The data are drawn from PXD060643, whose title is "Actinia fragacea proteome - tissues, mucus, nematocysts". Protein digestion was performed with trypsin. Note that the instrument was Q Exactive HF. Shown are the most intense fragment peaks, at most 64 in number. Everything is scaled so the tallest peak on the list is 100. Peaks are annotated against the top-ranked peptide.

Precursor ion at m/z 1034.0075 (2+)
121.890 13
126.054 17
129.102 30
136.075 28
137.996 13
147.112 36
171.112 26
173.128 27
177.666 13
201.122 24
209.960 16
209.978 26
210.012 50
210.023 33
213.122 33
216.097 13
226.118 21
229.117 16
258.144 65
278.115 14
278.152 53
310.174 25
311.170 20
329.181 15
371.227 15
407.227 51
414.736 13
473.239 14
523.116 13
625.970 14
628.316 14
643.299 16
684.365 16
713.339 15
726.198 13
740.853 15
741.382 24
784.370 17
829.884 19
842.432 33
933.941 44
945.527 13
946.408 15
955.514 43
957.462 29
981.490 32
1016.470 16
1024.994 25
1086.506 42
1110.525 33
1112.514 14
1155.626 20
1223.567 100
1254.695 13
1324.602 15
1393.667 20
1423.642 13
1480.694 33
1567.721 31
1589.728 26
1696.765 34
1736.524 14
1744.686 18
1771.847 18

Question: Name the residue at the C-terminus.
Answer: Lysine, symbol K.

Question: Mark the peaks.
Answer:
m/z 129.102: y1-H2O
m/z 136.075: imm Y
m/z 147.112: y1
m/z 171.112: int LG
m/z 173.128: a2
m/z 201.122: b2
m/z 258.144: b3
m/z 278.152: y2
m/z 371.227: b4
m/z 713.339: b8-H2O
m/z 740.853: y13^2+
m/z 784.370: y14^2+
m/z 829.884: b16-H2O^2+
m/z 933.941: y17^2+
m/z 957.462: y8
m/z 981.490: b10
m/z 1024.994: precursor-H2O^2+
m/z 1086.506: y9
m/z 1110.525: b11
m/z 1223.567: y10
m/z 1393.667: y12
m/z 1480.694: y13
m/z 1567.721: y14
m/z 1589.728: b15
m/z 1696.765: y15
m/z 1771.847: b17-H2O

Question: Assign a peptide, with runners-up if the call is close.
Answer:
#1 SLGLESSGIHETTYNSIMK (confidence 99%)